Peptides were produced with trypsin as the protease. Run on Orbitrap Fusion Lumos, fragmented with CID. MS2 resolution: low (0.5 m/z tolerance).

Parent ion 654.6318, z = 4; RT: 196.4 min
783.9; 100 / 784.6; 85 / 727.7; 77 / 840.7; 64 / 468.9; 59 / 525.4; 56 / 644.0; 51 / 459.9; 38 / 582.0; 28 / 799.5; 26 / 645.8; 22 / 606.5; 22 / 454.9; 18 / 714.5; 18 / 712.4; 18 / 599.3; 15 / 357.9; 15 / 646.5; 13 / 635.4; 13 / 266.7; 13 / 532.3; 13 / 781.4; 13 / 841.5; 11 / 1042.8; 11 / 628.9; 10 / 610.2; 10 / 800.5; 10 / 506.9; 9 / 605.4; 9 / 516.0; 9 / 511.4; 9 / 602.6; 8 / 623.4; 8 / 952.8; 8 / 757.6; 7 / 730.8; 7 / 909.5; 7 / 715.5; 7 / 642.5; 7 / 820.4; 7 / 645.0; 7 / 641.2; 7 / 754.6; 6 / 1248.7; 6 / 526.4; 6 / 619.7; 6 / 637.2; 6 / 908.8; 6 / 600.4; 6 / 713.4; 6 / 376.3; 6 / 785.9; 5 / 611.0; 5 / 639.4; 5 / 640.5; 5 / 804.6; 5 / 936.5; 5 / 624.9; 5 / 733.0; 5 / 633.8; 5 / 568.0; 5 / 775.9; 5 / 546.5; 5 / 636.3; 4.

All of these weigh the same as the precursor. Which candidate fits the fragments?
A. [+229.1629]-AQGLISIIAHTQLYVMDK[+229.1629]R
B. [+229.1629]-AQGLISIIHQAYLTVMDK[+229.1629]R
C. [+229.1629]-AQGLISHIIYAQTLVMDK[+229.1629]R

The answer is C.

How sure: 0.99
Fragment annotation: y2 2+ (266.7), b7 2+ (468.9), b8 2+ (525.4), y2 (532.3), y7 2+ (546.5), b9 2+ (582.0), b4 (599.3), b4 isotope (600.4), y13 3+ (606.5), y14 3+ (635.4), y9 2+ (645.8), b5 (712.4), b5 isotope (713.4), y10 2+ (727.7), b6-H2O (781.4), y11 2+ (783.9), b6 (799.5), b6 isotope (800.5), b13-H2O 2+ (804.6), y12 2+ (840.7), b7 (936.5), y14 2+ (952.8), b17 2+ (1042.8)